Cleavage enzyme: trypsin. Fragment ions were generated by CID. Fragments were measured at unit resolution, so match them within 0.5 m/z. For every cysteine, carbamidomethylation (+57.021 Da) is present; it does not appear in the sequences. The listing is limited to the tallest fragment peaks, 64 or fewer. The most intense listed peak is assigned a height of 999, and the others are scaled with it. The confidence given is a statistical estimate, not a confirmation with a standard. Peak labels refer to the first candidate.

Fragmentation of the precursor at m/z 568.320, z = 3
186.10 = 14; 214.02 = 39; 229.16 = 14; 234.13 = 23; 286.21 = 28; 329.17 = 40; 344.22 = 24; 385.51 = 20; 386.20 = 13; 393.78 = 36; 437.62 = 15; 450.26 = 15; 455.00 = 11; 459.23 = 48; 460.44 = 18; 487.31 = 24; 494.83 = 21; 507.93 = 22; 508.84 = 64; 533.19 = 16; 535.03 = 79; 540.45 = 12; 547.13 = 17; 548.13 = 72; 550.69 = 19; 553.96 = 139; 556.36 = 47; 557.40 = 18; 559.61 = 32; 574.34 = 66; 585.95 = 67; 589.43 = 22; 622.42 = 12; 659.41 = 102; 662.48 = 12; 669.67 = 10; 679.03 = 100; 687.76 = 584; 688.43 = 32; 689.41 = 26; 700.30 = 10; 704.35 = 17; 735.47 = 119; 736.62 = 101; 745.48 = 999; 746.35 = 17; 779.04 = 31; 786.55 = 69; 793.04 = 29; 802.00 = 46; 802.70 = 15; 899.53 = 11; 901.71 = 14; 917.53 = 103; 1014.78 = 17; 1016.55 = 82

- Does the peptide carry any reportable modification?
  Yes, specifically carbamylation on the N-terminus.

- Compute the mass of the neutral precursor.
  1701.938 Da, found by subtracting 1.00728 from the m/z and multiplying the difference by 3.

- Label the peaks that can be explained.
  y2 +SK 234.13; y5 +NLI 574.34; y6²⁺ +I 344.22; y7 +V 786.55; y7²⁺ 393.78; y9²⁺ +LD 507.93; y10²⁺ +R 585.95; y11²⁺ +F 659.41; y12²⁺ +G 687.76; y13²⁺ +D 745.48; y14²⁺ +I 802.00; b2 +(+43.01)-GI 214.02; b3 +D 329.17; b6 +GFR 689.41; b8 +LD 917.53; b9 +V 1016.55; b9²⁺ 508.84; b13²⁺ 735.47; b14²⁺ +S 779.04; y14-H2O²⁺ 793.04; b12²⁺ or y12-H2O²⁺ 679.03

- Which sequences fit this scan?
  {"(+43.01)-GIDGFRLDVINLISK": "85%"}

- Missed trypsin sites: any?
  The number of missed sites is 1: after R6.

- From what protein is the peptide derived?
  Trehalose-6-phosphate hydrolase (treA, P39795), residues 196 to 210.

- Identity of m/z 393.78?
  At m/z 393.78 the ion is y7²⁺, which denotes the last 7 residues (VINLISK), charge 2+.

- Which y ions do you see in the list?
  y2, y5, y6, y7, y9, y10, y11, y12, y13 and y14.